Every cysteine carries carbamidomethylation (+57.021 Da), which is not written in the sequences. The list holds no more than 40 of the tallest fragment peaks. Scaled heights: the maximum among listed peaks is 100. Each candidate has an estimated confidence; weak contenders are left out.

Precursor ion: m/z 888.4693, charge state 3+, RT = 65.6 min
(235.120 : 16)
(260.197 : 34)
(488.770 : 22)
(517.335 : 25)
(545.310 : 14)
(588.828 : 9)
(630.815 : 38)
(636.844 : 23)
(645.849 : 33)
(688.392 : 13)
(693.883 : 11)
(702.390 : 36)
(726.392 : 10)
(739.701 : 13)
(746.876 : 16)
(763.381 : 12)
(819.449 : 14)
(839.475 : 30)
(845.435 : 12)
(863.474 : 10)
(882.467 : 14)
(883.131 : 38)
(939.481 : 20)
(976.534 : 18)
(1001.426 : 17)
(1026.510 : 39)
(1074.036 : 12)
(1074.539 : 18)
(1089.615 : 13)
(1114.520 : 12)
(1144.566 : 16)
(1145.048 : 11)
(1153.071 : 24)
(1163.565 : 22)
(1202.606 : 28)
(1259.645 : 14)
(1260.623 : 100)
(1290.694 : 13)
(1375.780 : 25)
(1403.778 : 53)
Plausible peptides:
1. (carb)-QELGRVIHLSNLPHSGYSDSAVLK | 99%
Mods: carbamylation on the N-terminus | Precursor error: +1.3 ppm | Matched intensity: 80% | Bond coverage: 13 of 23 | Protein's organism: Homo sapiens | Precursor neutral mass: 2662.386 Da | Order not shown by the fragments: Q1-V6, G16-D19, S20-A21, L23-K24
Peak identities:
260.20,y2
517.34,y5
939.48,y9
1026.51,y10
1163.57,y11
1260.62,y12
630.82,y12++
726.39,b6
839.48,b7
976.53,b8
488.77,b8++
1089.62,b9
545.31,b9++
588.83,b10++
1290.69,b11
645.85,b11++
1403.78,b12
702.39,b12++
819.45,b14++
1074.04,b19++
1153.07,b21++
1202.61,b22++
636.84,b11-H2O++
693.88,b12-NH3++
1144.57,b21-NH3++
1375.78,a12
235.12,int PH
1074.54,b19++ isotope

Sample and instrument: The specimen is from Homo sapiens. Sample conditions: strain: U2OS; treatment: untreated; time: 0 h; extract: His10-SUMO-2 conjugate purification (denaturing). The proteins were cleaved with trypsin. MS2 fragmentation method: HCD.